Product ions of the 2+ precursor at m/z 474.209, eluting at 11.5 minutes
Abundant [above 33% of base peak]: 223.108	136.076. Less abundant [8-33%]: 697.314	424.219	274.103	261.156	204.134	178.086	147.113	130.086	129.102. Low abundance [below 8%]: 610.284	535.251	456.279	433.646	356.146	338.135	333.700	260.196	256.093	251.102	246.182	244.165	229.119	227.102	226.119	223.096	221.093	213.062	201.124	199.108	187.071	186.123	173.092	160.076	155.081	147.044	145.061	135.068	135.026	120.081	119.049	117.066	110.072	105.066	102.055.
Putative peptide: SYSGEYGGK [0.99]
Chemical formula: C41H58N10O16; Calculated mass: 946.4032 Da; Bond coverage: 6 of 8; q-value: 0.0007; Taxon: Mus musculus; Precursor neutral mass: 946.403 Da; Specificity: one end was not made by the enzyme
Peak annotations: 102.055 (immonium E); 117.066 (int. SG-CO); 129.102 (y1-H2O); 130.086 (y1-NH3); 136.076 (immonium Y); 145.061 (int. SG); 147.113 (y1); 186.123 (y2-H2O); 187.071 (int. GE); 204.134 (y2); 221.093 (int. YG); 223.108 (a2); 251.102 (b2); 256.093 (int. SGE-H2O); 261.156 (y3); 274.103 (int. SGE); 338.135 (b3); 424.219 (y4); 535.251 (y5-H2O); 610.284 (y6); 697.314 (y7)

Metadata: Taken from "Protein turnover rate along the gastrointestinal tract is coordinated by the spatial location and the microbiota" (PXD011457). Species: Mus musculus. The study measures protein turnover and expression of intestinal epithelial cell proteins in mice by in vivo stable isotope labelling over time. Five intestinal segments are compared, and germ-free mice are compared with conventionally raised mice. Conditions of this sample: treatment: germ-free. Cleavage enzyme: trypsin. Fragmentation was done with HCD.